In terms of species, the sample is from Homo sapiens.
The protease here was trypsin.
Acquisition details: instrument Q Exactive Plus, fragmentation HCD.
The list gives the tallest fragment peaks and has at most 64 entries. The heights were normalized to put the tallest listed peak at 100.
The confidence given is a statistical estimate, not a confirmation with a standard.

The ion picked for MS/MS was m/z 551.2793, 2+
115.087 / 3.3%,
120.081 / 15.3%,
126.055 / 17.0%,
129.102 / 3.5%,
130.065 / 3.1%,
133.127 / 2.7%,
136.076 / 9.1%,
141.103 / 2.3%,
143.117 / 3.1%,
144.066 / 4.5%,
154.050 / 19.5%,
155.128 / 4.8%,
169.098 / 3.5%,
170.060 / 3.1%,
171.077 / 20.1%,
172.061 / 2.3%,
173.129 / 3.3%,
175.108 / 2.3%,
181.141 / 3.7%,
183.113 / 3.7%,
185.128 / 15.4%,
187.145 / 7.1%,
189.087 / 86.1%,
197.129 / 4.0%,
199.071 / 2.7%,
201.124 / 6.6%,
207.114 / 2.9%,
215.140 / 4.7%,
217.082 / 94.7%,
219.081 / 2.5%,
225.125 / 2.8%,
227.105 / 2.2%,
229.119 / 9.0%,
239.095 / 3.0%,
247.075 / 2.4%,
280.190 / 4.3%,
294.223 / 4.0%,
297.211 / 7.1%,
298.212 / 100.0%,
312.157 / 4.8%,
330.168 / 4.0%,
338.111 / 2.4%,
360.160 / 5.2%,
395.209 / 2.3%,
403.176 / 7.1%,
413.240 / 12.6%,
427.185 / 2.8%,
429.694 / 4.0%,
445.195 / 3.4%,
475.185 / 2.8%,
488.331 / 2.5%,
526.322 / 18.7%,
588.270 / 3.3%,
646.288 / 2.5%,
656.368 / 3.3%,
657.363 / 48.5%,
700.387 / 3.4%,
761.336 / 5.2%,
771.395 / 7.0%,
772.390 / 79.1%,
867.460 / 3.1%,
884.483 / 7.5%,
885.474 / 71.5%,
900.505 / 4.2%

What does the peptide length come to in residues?
Peptide length = 9 residues.

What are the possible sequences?
SELDMLDIR[Label:13C(6)15N(4)]
Match probability: 0.99
Competing matches: none found

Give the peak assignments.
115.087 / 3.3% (none),
120.081 / 15.3% (none),
126.055 / 17.0% (none),
129.102 / 3.5% (none),
130.065 / 3.1% (none),
133.127 / 2.7% (none),
136.076 / 9.1% (none),
141.103 / 2.3% (none),
143.117 / 3.1% (none),
144.066 / 4.5% (none),
154.050 / 19.5% (none),
155.128 / 4.8% (none),
169.098 / 3.5% (none),
170.060 / 3.1% (none),
171.077 / 20.1% (none),
172.061 / 2.3% (none),
173.129 / 3.3% (none),
175.108 / 2.3% (none),
181.141 / 3.7% (none),
183.113 / 3.7% (none),
185.128 / 15.4% (y1),
187.145 / 7.1% (none),
189.087 / 86.1% (a2),
197.129 / 4.0% (none),
199.071 / 2.7% (b2-H2O),
201.124 / 6.6% (int(LD-CO)),
207.114 / 2.9% (none),
215.140 / 4.7% (none),
217.082 / 94.7% (b2),
219.081 / 2.5% (int(DM-CO)),
225.125 / 2.8% (none),
227.105 / 2.2% (none),
229.119 / 9.0% (int(LD)),
239.095 / 3.0% (none),
247.075 / 2.4% (int(DM)),
280.190 / 4.3% (none),
294.223 / 4.0% (none),
297.211 / 7.1% (none),
298.212 / 100.0% (y2),
312.157 / 4.8% (b3-H2O),
330.168 / 4.0% (b3),
338.111 / 2.4% (none),
360.160 / 5.2% (int(LDM)),
395.209 / 2.3% (none),
403.176 / 7.1% (none),
413.240 / 12.6% (y3),
427.185 / 2.8% (b4-H2O),
429.694 / 4.0% (none),
445.195 / 3.4% (b4),
475.185 / 2.8% (int(DMLD)),
488.331 / 2.5% (none),
526.322 / 18.7% (y4),
588.270 / 3.3% (none),
646.288 / 2.5% (none),
656.368 / 3.3% (none),
657.363 / 48.5% (y5),
700.387 / 3.4% (none),
761.336 / 5.2% (none),
771.395 / 7.0% (none),
772.390 / 79.1% (y6),
867.460 / 3.1% (y7-H2O),
884.483 / 7.5% (none),
885.474 / 71.5% (y7),
900.505 / 4.2% (none)

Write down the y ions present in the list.
y1, y2, y3, y4, y5, y6 and y7.

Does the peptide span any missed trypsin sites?
No missed cleavages.